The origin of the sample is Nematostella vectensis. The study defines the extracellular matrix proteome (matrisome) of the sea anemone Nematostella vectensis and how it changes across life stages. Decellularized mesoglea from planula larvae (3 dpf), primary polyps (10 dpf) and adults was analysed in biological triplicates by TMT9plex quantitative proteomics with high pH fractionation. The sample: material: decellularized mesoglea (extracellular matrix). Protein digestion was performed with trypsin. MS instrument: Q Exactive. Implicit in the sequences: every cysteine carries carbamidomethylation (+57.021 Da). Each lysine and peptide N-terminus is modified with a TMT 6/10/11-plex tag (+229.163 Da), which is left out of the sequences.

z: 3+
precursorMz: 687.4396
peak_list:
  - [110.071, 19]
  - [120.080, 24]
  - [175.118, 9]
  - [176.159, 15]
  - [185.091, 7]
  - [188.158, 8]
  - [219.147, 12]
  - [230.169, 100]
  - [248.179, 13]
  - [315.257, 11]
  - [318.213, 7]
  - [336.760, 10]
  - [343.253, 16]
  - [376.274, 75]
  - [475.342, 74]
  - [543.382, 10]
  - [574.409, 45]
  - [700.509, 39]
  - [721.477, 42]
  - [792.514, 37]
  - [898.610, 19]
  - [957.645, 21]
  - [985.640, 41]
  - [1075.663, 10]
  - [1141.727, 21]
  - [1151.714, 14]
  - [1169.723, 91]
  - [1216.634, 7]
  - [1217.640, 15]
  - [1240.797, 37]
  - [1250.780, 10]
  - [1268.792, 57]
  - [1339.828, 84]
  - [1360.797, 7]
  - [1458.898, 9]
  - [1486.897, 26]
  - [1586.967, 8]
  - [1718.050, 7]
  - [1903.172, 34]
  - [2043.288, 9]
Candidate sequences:
1. IKPTSPSVAFVVK - 99%
Modified residues: only the fixed ones; Chemical formula: C89[13C]12H169N18[15N]3O23; Mass error: -2.1 ppm; Bonds covered: 10 of 12; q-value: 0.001; From protein: RNA-binding protein RO60 (NEMVEDRAFT_v1g199545, A7RN19); Protein's organism: Nematostella vectensis; Neutral mass: 2059.297 Da; Termini: one end was not made by the enzyme
Identified fragments:
- immonium F, 120.080
- internal SP, 185.091
- cleaved tag, 230.169
- a1, 315.257
- b1, 343.253
- y1, 376.274
- y2, 475.342
- y3, 574.409
- b2, 700.509
- y4, 721.477
- y5, 792.514
- b4, 898.610
- a5, 957.645
- b5, 985.640
- y8, 1075.663
- a7, 1141.727
- b7-H2O, 1151.714
- b7, 1169.723
- a8, 1240.797
- b8-H2O, 1250.780
- b8, 1268.792
- b9, 1339.828
- y11, 1360.797
- a10, 1458.898
- b10, 1486.897
- y12, 1718.050